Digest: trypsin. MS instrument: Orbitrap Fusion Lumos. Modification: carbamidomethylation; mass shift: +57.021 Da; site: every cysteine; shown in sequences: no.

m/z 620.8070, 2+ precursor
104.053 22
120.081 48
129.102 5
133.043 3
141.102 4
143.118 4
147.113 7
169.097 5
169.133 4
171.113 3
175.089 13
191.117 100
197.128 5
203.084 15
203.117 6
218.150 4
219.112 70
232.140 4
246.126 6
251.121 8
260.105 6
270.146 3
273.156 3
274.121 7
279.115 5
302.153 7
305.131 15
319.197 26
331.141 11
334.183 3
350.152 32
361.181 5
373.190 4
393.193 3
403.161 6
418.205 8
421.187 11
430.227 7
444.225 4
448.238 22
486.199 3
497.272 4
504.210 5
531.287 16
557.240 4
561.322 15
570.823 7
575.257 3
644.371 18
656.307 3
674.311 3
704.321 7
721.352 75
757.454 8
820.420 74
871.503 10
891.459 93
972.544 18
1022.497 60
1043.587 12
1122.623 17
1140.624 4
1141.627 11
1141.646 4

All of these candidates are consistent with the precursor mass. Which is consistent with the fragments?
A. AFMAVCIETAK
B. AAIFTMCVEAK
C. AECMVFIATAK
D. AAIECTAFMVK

Answer: A

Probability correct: 99%
Peak assignments:
| m/z | ion |
|---|---|
| 147.113 | y1 |
| 218.150 | y2 |
| 319.197 | y3 |
| 448.238 | y4 |
| 561.322 | y5 |
| 721.352 | y6 |
| 361.181 | y6^2 |
| 820.420 | y7 |
| 891.459 | y8 |
| 1022.497 | y9 |
| 219.112 | b2 |
| 350.152 | b3 |
| 421.187 | b4 |
| 129.102 | y1-H2O |
| 430.227 | y4-H2O |
| 704.321 | y6-NH3 |
| 191.117 | a2 |
| 393.193 | a4 |
| 143.118 | internal AV-CO |
| 171.113 | internal AV |
| 175.089 | internal MA-CO |
| 203.084 | internal MA |
| 246.126 | internal CI-CO |
| 251.121 | internal FM-CO |
| 260.105 | internal VC |
| 274.121 | internal CI |
| 279.115 | internal FM |
| 302.153 | internal MAV |
| 331.141 | internal AVC |
| 373.190 | internal VCI |
| 403.161 | internal CIE |
| 444.225 | internal AVCI |
| 504.210 | internal CIET |
| 104.053 | M immonium |
| 120.081 | F immonium |
| 133.043 | C(cam) immonium |
Probable co-eluting peptide: VPATNLILGEGR [z=2] - b2 197.128, y2 232.140, y4 418.205, y5 531.287, y6 644.371, y7 757.454, y8 871.503, y9 972.544, y10 1043.587